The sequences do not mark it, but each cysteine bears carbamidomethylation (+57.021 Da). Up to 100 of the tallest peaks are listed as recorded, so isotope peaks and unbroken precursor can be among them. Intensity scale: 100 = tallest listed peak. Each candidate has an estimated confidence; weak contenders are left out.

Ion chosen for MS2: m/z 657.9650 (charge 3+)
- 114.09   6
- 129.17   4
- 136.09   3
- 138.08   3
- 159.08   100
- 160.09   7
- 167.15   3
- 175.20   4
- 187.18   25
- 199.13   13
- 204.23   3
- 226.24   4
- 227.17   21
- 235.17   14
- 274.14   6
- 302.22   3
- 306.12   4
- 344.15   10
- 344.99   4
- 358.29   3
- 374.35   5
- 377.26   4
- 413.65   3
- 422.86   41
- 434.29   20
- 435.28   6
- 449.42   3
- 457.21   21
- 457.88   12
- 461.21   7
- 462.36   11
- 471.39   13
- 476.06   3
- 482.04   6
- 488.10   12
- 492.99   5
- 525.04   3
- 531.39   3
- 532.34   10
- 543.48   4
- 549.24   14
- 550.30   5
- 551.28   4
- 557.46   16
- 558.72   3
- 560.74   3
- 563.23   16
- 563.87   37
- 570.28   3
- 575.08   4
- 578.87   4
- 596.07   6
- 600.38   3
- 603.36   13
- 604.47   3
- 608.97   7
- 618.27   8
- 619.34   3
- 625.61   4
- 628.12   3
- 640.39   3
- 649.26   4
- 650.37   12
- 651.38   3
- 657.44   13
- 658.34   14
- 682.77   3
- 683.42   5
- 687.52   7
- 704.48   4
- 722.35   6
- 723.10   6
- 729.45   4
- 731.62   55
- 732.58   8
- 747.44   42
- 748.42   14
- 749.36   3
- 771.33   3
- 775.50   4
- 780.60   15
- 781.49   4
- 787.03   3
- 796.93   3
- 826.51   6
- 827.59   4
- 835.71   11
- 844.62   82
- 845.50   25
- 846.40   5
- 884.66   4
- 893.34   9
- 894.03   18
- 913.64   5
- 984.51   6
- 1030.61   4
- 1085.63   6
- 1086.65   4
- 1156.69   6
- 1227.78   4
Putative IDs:
  RPNT[Phospho]AQRGS[Phospho]PGGPEFLK (tentative)
  RPLHEAAS[Phospho]MGHRDCVR (speculative)
More than one peptide fits the precursor and some of the fragments.
Assigned peaks for the leading candidate: 422.86 is y8(2+), 457.21 is y9-H3PO4(2+), 532.34 is b4-NH3, 549.24 is b4, 550.30 is b4+i, 563.87 is y11-H3PO4(2+), 650.37 is b6-H3PO4, 651.38 is b6-H3PO4+i, 729.45 is y7-H2O, 747.44 is y7, 844.62 is y8, 845.50 is y8+i, 1030.61 is b9-H3PO4

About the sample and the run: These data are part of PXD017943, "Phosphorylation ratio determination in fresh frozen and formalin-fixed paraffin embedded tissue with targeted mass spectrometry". The sample was obtained from Homo sapiens. Recorded for this sample: material: fresh frozen brain tissue; clinical group: normal brain. For these measurements the instrument was Orbitrap Fusion Lumos. Fragment tolerance: 0.5 m/z.